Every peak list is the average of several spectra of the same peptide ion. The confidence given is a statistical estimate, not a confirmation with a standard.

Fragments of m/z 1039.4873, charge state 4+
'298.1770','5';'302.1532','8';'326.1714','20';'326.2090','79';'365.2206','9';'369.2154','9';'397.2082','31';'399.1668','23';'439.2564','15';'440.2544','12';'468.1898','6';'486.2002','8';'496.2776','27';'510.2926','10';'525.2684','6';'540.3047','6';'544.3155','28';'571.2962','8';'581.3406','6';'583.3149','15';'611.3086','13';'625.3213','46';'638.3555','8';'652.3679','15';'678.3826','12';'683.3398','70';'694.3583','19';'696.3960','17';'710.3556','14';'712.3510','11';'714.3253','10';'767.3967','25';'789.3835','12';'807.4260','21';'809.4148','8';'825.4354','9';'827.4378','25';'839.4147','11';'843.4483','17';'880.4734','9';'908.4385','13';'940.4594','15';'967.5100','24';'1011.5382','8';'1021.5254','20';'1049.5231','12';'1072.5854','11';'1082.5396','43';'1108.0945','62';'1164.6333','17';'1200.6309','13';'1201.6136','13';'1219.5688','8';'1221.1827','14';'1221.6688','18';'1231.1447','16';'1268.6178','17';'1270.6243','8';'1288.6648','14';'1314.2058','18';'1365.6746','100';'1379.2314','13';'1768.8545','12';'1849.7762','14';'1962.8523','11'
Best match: GVTPDIIMPTGNEETETGEKFEDN[+0.9840]ALPWDSIDAATYVK [0.45] or GVTPDIIMPTGN[+0.9840]EETETGEKFEDNALPWDSIDAATYVK [0.45]
Positional isomers that this scan does not fully resolve.
Species: Escherichia coli
Explained peaks (best match): 298.1770 -> int(VTP), 326.1714 -> int(PDI), 397.2082 -> int(N[+0.9840]ALP), 399.1668 -> int(PWD), 439.2564 -> int(PDII), 486.2002 -> int(PWDS), 510.2926 -> y4, 583.3149 -> b6, 652.3679 -> y6, 678.3826 -> b7-H2O, 683.3398 -> y12 2+, 696.3960 -> b7, 767.3967 -> y7, 809.4148 -> b8-H2O, 827.4378 -> b8, 880.4734 -> y8, 967.5100 -> y9, 1268.6178 -> y11, 1365.6746 -> y12

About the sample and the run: The sample is from Escherichia coli. Spectra were acquired by HCD fragmentation.